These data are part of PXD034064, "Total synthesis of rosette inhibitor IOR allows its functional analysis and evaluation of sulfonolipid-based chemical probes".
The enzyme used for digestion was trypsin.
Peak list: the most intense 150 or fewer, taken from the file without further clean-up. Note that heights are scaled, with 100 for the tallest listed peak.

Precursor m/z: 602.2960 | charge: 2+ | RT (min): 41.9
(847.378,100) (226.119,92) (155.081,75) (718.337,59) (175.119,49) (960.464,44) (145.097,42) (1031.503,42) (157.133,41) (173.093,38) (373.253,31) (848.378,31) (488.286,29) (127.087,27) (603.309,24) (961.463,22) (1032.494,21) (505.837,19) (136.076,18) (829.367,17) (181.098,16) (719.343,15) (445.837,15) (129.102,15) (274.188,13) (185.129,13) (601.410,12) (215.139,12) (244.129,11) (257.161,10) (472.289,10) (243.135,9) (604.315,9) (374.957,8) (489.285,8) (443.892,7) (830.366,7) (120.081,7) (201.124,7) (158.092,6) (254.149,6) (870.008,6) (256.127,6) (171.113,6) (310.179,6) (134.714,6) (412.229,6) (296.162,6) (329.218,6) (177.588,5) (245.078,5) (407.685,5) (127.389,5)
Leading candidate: ATALEDDDVVR
Conf.: 0.99
PTMs: none; Mass error: -0.4 ppm; Matched intensity: 74%; Cleavages seen: 8 of 10; Protein: PH domain-containing protein (PTSG_00439, F2TWH3); Location: 521-531; Observed mass: 1202.577 Da
Assigned peaks:
145.097 a2
155.081 b2-H2O
157.133 int. AL-CO
158.092 y1-NH3
173.093 b2
175.119 y1
185.129 int. AL
215.139 int. LE-CO
226.119 b3-H2O
243.135 int. LE
244.129 b3
245.078 int. ED
257.161 y2-NH3
274.188 y2
373.253 y3
488.286 y4
489.285 y4 13C
718.337 y6
719.343 y6 13C
829.367 y7-H2O
830.366 y7-H2O 13C
847.378 y7
848.378 y7 13C
960.464 y8
961.463 y8 13C
1031.503 y9